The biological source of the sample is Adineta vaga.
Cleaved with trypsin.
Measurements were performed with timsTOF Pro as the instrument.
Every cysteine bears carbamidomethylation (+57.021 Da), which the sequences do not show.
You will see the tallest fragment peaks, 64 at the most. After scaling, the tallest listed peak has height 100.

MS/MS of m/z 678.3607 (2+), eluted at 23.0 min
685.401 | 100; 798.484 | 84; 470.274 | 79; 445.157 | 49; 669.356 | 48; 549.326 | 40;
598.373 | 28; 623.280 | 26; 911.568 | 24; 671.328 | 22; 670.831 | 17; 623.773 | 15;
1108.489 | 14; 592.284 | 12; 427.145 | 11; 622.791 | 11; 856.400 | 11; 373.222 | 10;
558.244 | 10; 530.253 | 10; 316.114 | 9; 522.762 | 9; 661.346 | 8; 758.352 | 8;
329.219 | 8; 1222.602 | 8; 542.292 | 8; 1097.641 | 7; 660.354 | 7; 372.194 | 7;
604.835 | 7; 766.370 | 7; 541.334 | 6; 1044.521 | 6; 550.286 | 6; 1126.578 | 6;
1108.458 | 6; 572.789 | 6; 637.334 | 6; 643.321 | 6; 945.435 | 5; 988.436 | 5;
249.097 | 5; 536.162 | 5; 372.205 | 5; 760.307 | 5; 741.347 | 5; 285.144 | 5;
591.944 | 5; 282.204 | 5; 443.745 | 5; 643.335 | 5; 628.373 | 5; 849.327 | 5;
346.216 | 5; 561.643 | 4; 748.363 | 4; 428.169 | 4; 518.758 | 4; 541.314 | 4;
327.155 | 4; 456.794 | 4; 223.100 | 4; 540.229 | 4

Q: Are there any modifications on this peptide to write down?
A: No, nothing to report.

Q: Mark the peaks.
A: {"373.222": "y3 +PTR", "470.274": "y4 +P", "598.373": "y5 +K", "685.401": "y6 +S", "798.484": "y7 +L", "911.568": "y8 +I", "1097.641": "y10 +GE", "549.326": "y10++", "316.114": "b3 +EEG", "445.157": "b4 +E", "558.244": "b5 +I", "671.328": "b6 +L", "758.352": "b7 +S", "604.835": "y11-H2O++", "427.145": "b4-H2O", "540.229": "b5-H2O", "643.335": "a6", "669.356": "p-H2O++", "329.219": "internal LSK"}

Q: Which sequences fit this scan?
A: EEGEILSKPPTR (0.99)

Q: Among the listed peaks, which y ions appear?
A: y3, y4, y5, y6, y7, y8 and y10.

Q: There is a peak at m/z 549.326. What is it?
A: The peak at m/z 549.326 belongs to y10++, i.e. the last 10 residues (GEILSKPPTR), charge 2+.